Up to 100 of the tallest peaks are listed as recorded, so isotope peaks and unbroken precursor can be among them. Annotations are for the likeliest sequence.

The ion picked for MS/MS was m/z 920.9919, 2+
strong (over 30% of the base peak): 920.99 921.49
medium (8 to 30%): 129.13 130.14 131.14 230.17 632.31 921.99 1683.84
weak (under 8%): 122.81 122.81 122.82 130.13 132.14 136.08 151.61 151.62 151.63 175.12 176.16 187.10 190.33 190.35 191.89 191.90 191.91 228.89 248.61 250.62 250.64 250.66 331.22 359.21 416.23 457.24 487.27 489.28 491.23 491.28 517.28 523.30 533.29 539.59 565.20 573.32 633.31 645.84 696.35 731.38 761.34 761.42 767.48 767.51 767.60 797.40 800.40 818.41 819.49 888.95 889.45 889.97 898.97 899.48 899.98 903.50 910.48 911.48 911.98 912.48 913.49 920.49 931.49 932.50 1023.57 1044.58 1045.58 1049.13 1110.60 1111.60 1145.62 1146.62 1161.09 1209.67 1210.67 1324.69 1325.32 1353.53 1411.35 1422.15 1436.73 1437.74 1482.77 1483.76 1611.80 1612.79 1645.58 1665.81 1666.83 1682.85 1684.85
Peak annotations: tag reporter at 129.13 | tag reporter at 130.13 | tag reporter at 130.14 | tag reporter at 131.14 | tag reporter isotope at 132.14 | immonium Y at 136.08 | y1+ at 175.12 | intact tag at 230.17 | a1+ at 331.22 | b1+ at 359.21 | b2+ at 416.23 | a3+ at 489.28 | b3+ at 517.28 | y5+ at 533.29 | b4+ at 632.31 | b4+ isotope at 633.31 | y6+ at 696.35 | b5+ at 731.38 | y7+ at 797.40 | b6-H2O+ at 800.40 | b6+ at 818.41 | a7+ at 903.50 | y8+ at 910.48 | y8+ isotope at 911.48 | parent-H2O++ at 911.98 | parent-H2O++ isotope at 912.48 | parent++ at 920.99 | parent++ isotope at 921.49 | parent++ 2nd isotope at 921.99 | b7+ at 931.49 | b7+ isotope at 932.50 | y9+ at 1023.57 | b8+ at 1044.58 | b8+ isotope at 1045.58 | y10+ at 1110.60 | y10+ isotope at 1111.60 | b9+ at 1145.62 | b9+ isotope at 1146.62 | y11+ at 1209.67 | y11+ isotope at 1210.67 | y12+ at 1324.69 | b12+ at 1436.73 | b12+ isotope at 1437.74 | y14+ at 1482.77 | y14+ isotope at 1483.76 | b14+ at 1666.83
Assignment: (+229.16)-EGTDVSIITYGAMVR - 0.99
Explained intensity: 77%
Bonds covered: 12 of 14
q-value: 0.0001
Neutral mass: 1839.969 Da
Residues whose order the peaks leave open: G11-A12, M13-V14

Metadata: Sample source (organism): Lacticaseibacillus rhamnosus. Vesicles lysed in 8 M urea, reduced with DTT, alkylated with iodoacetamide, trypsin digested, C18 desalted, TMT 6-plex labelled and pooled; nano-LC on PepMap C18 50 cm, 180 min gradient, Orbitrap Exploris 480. Recorded for this sample: strain: BS-Pro-8 (KCTC 15876BP); material: bacterial vesicles (extracellular vesicles and cell-derived vesicles, pooled); method: TMT 6-plex, nano-LC C18, Orbitrap Exploris 480; tmt channels: extracellular vesicles and cell-derived vesicles. enzyme=trypsin. Peptides were fragmented with HCD.